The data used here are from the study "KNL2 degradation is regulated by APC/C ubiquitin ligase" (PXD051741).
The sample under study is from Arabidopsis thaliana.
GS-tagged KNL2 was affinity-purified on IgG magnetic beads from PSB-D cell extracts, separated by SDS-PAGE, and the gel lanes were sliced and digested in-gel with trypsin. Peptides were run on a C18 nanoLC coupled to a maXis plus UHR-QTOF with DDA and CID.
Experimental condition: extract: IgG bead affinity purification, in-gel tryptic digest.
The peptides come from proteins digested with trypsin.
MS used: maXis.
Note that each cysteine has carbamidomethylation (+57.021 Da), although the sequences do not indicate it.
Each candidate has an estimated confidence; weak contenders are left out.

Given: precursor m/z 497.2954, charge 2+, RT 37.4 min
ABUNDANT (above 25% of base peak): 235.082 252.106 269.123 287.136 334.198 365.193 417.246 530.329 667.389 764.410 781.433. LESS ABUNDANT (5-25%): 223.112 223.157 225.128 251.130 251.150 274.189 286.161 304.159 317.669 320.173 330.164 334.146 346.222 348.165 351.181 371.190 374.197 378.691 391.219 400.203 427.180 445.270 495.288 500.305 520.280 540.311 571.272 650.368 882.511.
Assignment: LVNHLIER
ID confidence: 0.99
Competing matches: none found
Elemental formula: C44H76N14O12 | Precursor mass error: -0.5 ppm | Cleavages seen: 5 of 7 | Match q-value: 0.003 | Measured neutral mass: 992.576 Da | Stretches of unproven order: L1-V2, E7-R8
Peaks accounted for: int(HL-CO) = 223.157, int(HL) = 251.150, y2-NH3 = 287.136, y2 = 304.159, y5++ = 334.198, int(NHL) = 365.193, y6++ = 391.219, y3 = 417.246, y4 = 530.329, y5-NH3 = 650.368, y5 = 667.389, y6-NH3 = 764.410, y6 = 781.433